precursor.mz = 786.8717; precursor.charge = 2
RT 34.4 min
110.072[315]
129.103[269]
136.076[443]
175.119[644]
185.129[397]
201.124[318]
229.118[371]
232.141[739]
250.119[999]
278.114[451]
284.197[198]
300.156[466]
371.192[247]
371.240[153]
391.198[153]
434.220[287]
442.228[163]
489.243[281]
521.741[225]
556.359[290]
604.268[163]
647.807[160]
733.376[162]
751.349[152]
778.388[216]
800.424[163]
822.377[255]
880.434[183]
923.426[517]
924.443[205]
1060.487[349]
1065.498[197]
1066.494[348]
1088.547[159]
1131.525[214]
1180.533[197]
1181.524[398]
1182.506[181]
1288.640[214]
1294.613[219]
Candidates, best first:
1. DLAAAAHTATTDMQR	90%
Formula: C63H105N21O24S
Calculated monoisotopic mass: 1571.7362 Da
Precursor error: -4.7 ppm
Matched intensity: 37%
Bonds covered: 10 of 14
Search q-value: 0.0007
Precursor neutral mass: 1571.729 Da
Residues whose order the peaks leave open: D1-L2, T10-D12, M13-Q14
Fragment ions: 175.119 y1, 434.220 y3, 751.349 y6, 822.377 y7, 923.426 y8, 1060.487 y9, 1131.525 y10, 229.118 b2, 300.156 b3, 371.192 b4, 442.228 b5, 521.741 y9-H2O 2+, 201.124 a2, 110.072 immonium H

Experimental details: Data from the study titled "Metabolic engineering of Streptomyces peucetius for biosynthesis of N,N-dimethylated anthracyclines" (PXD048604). Derived from Streptomyces peucetius subsp. caesius. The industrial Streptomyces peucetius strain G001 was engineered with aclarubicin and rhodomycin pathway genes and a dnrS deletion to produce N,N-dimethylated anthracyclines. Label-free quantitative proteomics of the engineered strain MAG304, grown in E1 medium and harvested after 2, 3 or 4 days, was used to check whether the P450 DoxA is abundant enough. Digestion of the proteins employed trypsin. Fragmentation: HCD; instrument: Q Exactive HF.